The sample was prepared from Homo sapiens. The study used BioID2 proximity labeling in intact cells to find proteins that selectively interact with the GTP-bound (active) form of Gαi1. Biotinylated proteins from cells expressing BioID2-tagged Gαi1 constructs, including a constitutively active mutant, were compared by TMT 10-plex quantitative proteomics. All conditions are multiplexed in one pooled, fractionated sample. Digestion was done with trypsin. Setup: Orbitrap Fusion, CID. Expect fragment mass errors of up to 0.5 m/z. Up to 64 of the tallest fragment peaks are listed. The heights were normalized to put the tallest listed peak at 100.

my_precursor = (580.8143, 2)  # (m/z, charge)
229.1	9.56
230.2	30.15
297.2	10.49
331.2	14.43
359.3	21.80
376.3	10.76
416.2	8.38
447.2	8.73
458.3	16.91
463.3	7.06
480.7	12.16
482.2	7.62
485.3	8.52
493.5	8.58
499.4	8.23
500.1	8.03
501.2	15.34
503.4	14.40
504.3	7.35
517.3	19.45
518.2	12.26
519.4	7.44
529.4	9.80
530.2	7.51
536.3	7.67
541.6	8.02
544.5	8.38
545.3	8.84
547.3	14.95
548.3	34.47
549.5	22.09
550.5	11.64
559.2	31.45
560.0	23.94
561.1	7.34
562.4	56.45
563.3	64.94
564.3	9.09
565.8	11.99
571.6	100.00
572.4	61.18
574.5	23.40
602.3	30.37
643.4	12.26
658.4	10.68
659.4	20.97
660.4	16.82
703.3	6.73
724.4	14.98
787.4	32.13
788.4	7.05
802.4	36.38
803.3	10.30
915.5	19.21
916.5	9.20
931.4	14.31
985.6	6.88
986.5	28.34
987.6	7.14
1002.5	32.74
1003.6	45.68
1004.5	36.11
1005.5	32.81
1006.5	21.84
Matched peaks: 571.6: parent-H2O 2+, 802.4: y8, 787.4: b6, 559.2: y5, 602.3: b4, 986.5: b8, 359.3: b1, 659.4: b5, 915.5: b7, 331.2: a1, 503.4: b3, 658.4: y6, 803.3: y8 M+1, 229.1: y2-NH3, 916.5: b7 M+1, 485.3: b3-H2O or y4-NH3, 416.2: b2, 987.6: b8 M+1, 788.4: b6 M+1
ID: [+229.1629]-EGSVGQQAR
Est. probability: 0.99
Modifications: a TMT 6/10/11-plex tag on the N-terminus | Molecular formula: C44[13C]4H82N15[15N]O17 | Precursor mass error: -0.7 ppm | Cleavages seen: 8 of 8 | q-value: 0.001